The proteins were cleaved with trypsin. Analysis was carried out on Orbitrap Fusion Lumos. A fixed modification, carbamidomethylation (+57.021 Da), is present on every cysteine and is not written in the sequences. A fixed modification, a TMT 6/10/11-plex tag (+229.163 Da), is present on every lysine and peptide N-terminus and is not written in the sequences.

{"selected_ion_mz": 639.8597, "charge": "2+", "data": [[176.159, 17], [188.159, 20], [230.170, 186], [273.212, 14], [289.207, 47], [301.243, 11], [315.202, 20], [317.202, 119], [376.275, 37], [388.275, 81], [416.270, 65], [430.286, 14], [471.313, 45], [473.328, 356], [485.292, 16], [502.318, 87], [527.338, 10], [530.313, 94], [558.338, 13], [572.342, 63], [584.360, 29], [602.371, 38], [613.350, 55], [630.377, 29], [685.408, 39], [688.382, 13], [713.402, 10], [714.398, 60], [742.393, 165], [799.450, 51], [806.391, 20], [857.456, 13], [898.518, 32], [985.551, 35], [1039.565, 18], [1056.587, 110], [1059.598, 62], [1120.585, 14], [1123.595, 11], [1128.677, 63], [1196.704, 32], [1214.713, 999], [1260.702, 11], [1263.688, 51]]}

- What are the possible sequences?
  1) SVNM[Oxidation]EPK	99%

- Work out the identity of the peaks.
  376.275 -> y1 | 473.328 -> y2 | 602.371 -> y3 | 317.202 -> b1 | 416.270 -> b2 | 530.313 -> b3 | 806.391 -> b5 | 584.360 -> y3-H2O | 685.408 -> y4-CH4SO | 799.450 -> y5-CH4SO | 898.518 -> y6-CH4SO | 613.350 -> b4-CH4SO | 742.393 -> b5-CH4SO | 289.207 -> a1 | 388.275 -> a2 | 502.318 -> a3 | 230.170 -> cleaved tag

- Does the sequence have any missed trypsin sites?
  No.

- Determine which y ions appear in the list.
  y1, y2 and y3.

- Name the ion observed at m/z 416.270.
  At m/z 416.270 the ion is b2, which denotes the first 2 residues (SV), charge 1+.

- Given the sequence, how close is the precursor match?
  The mass error is -0.5 ppm, as the calculated m/z is 639.8600.